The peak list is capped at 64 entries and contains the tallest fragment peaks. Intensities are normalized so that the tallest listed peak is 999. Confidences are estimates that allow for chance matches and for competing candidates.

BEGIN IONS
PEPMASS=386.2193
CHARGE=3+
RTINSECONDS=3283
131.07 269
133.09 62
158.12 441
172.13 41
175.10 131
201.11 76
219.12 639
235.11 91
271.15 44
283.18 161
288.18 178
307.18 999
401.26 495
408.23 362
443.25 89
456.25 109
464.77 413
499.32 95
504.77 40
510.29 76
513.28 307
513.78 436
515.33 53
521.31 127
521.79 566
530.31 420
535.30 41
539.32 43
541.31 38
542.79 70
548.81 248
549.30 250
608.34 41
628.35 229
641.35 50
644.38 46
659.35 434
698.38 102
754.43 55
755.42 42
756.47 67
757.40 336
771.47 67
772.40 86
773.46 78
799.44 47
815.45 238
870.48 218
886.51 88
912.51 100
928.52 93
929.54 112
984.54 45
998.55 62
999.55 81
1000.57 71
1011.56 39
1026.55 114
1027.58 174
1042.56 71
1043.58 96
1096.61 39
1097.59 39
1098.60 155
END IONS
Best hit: NRIEERLNL
Confidence: very strong, 99%
Modified residues: none; Formula: C48H85N17O16; Theoretical neutral mass: 1155.6360 Da; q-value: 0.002; Protein match: DNA mismatch repair protein Msh2 (MSH2, P43246); Protein's organism: Homo sapiens; Measured neutral mass: 1155.636 Da; Order taken from the database: N1-R2
Ions assigned:
- b2, 271.15
- c2, 288.18
- c3, 401.26
- c6++, 408.23
- b7++, 456.25
- c7++, 464.77
- z4, 499.32
- b8-NH3++, 504.77
- b4, 513.28
- y4, 515.33
- c8++, 521.79
- c4, 530.31
- z5, 628.35
- y5, 644.38
- c5, 659.35
- z6, 757.40
- c6, 815.45
- z7, 870.48
- y7, 886.51
- c7, 928.52

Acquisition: Sample: Homo sapiens. Conditions of this sample: clinical group: acute myeloid leukemia; extract: HLA-bound peptides (immunoprecipitation). No protease step here; the peptides were measured undigested. For these spectra the fragmentation method was EThcD.